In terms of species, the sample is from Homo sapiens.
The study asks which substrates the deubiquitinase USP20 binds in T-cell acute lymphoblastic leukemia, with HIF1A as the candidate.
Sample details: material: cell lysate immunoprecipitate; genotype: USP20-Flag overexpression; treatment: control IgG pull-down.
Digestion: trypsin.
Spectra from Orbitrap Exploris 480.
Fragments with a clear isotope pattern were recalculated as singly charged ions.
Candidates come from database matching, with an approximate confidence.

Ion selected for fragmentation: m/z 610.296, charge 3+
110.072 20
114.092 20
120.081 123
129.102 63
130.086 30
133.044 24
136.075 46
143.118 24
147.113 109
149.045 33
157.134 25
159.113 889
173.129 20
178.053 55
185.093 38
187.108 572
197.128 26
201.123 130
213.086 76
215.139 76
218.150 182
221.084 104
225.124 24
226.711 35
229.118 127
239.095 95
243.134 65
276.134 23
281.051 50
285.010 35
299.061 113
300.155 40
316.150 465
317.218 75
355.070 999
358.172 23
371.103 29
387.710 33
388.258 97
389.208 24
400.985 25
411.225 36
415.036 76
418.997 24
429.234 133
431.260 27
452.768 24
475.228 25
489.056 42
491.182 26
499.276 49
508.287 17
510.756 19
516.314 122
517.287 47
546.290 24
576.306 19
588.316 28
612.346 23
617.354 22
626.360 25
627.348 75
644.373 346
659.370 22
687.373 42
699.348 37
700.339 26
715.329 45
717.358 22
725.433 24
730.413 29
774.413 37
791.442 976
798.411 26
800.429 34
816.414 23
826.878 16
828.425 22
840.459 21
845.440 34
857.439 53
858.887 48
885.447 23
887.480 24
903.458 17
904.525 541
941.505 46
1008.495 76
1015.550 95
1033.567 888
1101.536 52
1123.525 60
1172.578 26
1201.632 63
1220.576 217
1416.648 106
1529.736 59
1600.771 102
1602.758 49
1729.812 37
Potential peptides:
1) VEALDEAC[Carbamidomethyl]TDLLSHQK	0.90
PTMs: carbamidomethylation on C8; Elemental formula: C76H125N21O29S; Monoisotopic mass: 1827.8673 Da; Explained intensity: 10%; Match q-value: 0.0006; Taxon: Homo sapiens; Order taken from the database: D5-E6, L12-Q15
Peak identities: 110.07 imm(H), 129.10 y1-H2O+, 130.09 y1-NH3+, 133.04 imm(C(cam)), 147.11 y1+, 201.12 a2+, 229.12 b2+, 300.16 b3+, 612.35 y5+, 725.43 y6+, 840.46 y7+, 941.51 y8+, 1101.54 y9+, 1172.58 y10+, 1416.65 y12+, 1529.74 y13+, 1600.77 y14+, 1729.81 y15+